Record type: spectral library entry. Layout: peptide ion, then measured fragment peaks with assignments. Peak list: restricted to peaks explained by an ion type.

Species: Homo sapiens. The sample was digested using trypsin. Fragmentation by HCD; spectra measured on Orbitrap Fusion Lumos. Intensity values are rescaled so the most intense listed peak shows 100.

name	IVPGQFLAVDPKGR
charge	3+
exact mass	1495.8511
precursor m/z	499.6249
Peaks
120.08:69% <F immonium>
172.11:6% <y3-NH3^2>
185.16:56% <a2>
213.16:14% <b2>
229.15:62% <y4^2>
232.14:8% <y2>
283.14:44% <internal PGQ>
286.14:7% <internal AVD>
360.24:13% <y3>
428.91:12% <y12^3>
430.21:25% <internal PGQF>
457.29:100% <y4>
543.30:11% <internal PGQFL>
572.32:17% <y5>
642.86:8% <y12^2>
671.39:16% <y6>
742.42:42% <y7>
855.51:24% <y8>
1002.58:10% <y9>
END
Chance of being right: 99%

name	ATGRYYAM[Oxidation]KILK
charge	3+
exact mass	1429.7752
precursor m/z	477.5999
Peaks
129.10:100% <y1-H2O>
130.09:31% <y1-NH3>
136.08:23% <Y immonium>
145.10:36% <a2>
147.11:45% <y1>
173.09:14% <b2>
242.19:12% <y2-H2O>
260.20:43% <y2>
315.18:5% <internal TGR>
355.27:5% <y3-H2O>
373.28:17% <y3>
386.22:9% <b4>
456.27:8% <precursor-CH4SO^3>
501.38:10% <y4>
521.28:5% <a5>
549.28:7% <b5>
584.42:9% <y5-CH4SO>
597.86:35% <y10-CH4SO^2>
629.85:20% <y10^2>
655.45:12% <y6-CH4SO>
680.38:23% <y11^2>
684.35:10% <a6>
694.34:10% <b6-H2O>
712.34:26% <b6>
719.45:8% <y6>
783.38:14% <b7>
866.42:6% <b8-CH4SO>
930.42:8% <b8>
END
Chance of being right: 99%

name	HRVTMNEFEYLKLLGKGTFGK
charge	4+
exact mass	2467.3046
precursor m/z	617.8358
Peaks
110.07:16% <H immonium>
120.08:52% <F immonium>
129.10:100% <y1-H2O>
136.08:42% <Y immonium>
147.11:10% <y1>
204.13:17% <y2>
238.64:6% <b4-H2O^2>
247.65:14% <b4^2>
249.12:12% <internal TF>
249.16:8% <internal YL-CO>
277.15:7% <internal YL>
294.17:7% <b2>
313.17:7% <b5^2>
351.20:10% <y3>
370.19:32% <b6^2>
426.19:8% <b7-NH3^2>
434.71:44% <b7^2>
440.18:8% <internal FEY>
494.29:11% <b4>
508.25:20% <b8^2>
509.27:23% <y5>
524.84:12% <y10^2>
572.77:27% <b9^2>
613.59:13% <precursor-NH3^4>
625.33:12% <b5>
654.30:10% <b10^2>
662.91:13% <y12^2>
694.39:50% <y7>
739.37:15% <b6>
800.96:9% <y14^2>
807.48:31% <y8>
840.42:14% <a7>
868.41:28% <b7>
920.56:24% <y9>
1144.52:17% <b9>
END
Chance of being right: 99%